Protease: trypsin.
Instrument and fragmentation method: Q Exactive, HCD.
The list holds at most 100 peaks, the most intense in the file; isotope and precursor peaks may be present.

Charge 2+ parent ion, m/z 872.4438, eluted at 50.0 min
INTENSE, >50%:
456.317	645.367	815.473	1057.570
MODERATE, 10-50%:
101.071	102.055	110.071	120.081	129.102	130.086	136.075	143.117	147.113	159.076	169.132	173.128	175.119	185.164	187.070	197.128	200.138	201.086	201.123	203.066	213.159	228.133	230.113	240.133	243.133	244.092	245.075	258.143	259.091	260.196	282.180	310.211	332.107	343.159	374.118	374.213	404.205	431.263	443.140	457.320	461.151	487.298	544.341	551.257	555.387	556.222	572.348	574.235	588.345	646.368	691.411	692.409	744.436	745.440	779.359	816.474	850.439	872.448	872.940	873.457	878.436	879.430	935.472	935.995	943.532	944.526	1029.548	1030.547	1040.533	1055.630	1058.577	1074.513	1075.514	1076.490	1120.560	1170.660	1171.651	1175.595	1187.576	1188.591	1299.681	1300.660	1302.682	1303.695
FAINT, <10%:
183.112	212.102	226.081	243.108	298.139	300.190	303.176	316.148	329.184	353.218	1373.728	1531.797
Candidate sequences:
#1 ISDEELNQAVGTIAQR: 99%
Modifications: none
Monoisotopic mass: 1742.8799 Da
Explained intensity: 42%
Bonds covered: 13 of 15
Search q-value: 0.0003
Observed mass: 1742.873 Da
Fragment assignments: immonium Q = 101.07 | immonium E = 102.06 | a2+ = 173.13 | y1+ = 175.12 | b2-H2O+ = 183.11 | b2+ = 201.12 | internal AVG = 228.13 | internal VGT-H2O = 240.13 | internal VGT = 258.14 | b3-H2O+ = 298.14 | y2+ = 303.18 | b3+ = 316.15 | internal AVGT = 329.18 | internal SDE = 332.11 | internal DEE = 374.12 | y3+ = 374.21 | internal SDEE = 461.15 | y4+ = 487.30 | b5-H2O+ = 556.22 | b5+ = 574.24 | y5+ = 588.35 | y6+ = 645.37 | y6+ iso1 = 646.37 | y7+ = 744.44 | y7+ iso1 = 745.44 | y8+ = 815.47 | y8+ iso1 = 816.47 | prec++ = 872.45 | y9+ = 943.53 | y10+ = 1057.57 | y10+ iso1 = 1058.58 | y11+ = 1170.66